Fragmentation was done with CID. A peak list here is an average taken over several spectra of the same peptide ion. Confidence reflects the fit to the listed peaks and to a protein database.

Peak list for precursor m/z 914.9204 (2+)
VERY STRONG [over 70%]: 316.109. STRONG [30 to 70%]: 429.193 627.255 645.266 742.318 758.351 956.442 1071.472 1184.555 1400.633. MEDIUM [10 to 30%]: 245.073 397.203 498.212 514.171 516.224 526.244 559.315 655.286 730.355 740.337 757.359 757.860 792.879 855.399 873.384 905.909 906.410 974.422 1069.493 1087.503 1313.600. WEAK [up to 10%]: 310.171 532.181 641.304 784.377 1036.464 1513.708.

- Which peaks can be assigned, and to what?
  310.171 y2, 397.203 y3, 526.244 y4, 655.286 y5, 742.318 y6, 855.399 y7, 956.442 y8, 1071.472 y9, 1184.555 y10, 1313.600 y11, 1400.633 y12, 1513.708 y13, 757.359 y13^2, 792.879 y14^2, 245.073 b2, 316.109 b3, 429.193 b4, 516.224 b5, 645.266 b6, 758.351 b7, 873.384 b8, 974.422 b9, 1087.503 b10, 498.212 b5-H2O, 627.255 b6-H2O, 740.337 b7-H2O, 1069.493 b10-H2O, 730.355 a7, 905.909 precursor-H2O^2, 757.860 y13^2 13C, 906.410 precursor-H2O^2 13C

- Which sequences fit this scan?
  DEAISELDTLSEESYK
Confidence: 99%
Lower-ranked matches: n/a

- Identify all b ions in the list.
  b2, b3, b4, b5, b6, b7, b8, b9 and b10.

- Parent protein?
  14-3-3-like protein GF14-12 (GRF2, Q01526), residues 206 to 221; the same sequence is also encoded elsewhere (other genes: 1).